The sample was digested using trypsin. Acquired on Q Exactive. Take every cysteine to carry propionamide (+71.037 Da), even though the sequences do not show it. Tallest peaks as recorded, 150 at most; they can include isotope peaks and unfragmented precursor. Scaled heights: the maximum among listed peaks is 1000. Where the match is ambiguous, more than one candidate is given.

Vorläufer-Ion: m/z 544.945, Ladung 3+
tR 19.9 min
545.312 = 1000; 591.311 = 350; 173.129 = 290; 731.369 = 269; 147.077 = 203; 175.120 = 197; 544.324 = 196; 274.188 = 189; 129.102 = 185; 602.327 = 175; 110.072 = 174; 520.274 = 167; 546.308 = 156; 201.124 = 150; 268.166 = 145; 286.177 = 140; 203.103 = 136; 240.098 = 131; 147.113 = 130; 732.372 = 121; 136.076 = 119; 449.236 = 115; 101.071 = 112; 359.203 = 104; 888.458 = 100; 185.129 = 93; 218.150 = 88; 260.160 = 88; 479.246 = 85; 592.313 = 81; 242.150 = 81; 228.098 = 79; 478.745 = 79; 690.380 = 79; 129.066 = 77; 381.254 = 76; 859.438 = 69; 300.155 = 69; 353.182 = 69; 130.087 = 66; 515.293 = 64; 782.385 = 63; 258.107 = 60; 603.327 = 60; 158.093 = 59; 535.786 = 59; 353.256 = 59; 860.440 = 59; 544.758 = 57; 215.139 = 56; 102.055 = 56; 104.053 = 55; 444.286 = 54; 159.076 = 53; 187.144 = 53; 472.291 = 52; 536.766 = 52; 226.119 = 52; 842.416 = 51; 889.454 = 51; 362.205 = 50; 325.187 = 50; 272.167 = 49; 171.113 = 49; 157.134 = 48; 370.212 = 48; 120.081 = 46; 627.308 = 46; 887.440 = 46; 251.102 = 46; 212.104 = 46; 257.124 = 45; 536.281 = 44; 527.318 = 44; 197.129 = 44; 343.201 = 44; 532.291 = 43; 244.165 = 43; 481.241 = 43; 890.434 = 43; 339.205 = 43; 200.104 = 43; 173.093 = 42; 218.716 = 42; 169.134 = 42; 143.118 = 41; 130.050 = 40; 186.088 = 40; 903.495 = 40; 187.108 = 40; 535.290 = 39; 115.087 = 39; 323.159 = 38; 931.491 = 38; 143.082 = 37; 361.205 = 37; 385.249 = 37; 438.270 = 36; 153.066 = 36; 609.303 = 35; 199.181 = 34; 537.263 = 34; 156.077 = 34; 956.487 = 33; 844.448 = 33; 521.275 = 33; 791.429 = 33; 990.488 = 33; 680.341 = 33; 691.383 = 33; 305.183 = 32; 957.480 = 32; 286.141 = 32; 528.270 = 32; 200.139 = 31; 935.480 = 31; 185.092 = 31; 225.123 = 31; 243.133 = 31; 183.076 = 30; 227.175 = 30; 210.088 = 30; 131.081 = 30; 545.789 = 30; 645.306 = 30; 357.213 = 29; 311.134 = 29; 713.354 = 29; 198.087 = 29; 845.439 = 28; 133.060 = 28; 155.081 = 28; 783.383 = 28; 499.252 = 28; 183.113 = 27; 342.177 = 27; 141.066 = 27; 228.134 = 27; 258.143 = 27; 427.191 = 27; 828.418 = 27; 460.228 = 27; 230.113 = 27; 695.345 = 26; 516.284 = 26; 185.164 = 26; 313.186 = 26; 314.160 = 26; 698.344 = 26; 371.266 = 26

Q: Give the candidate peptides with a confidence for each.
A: EQLQQAGSTVAASGSAK (99%)

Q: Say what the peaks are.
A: y1 +K at 147.113; y2 +A at 218.150; y3 +S at 305.183; y4 +G at 362.205; y5 +S at 449.236; y5++ at 225.123; y6 +A at 520.274; y7 +A at 591.311; y8 +V at 690.380; y9 +T at 791.429; y11 +GS at 935.480; b2 +EQ at 258.107; b4 +LQ at 499.252; b5 +Q at 627.308; b6 +A at 698.344; y1-H2O at 129.102; y1-NH3 at 130.087; y2-H2O at 200.139; y2-NH3 at 201.124; y4-NH3++ at 173.093; b2-H2O at 240.098; b3-H2O at 353.182; b4-H2O at 481.241; b5-H2O at 609.303; b6-H2O at 680.341; a1 at 102.055; a2 at 230.113; a3 at 343.201; internal-VAA at 242.150; internal-QAG at 257.124; internal-QLQ at 370.212; Q immonium at 101.071; y6 isotope at 521.275; y7 isotope at 592.313; y8 isotope at 691.383

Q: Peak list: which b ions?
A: b2, b4, b5 and b6.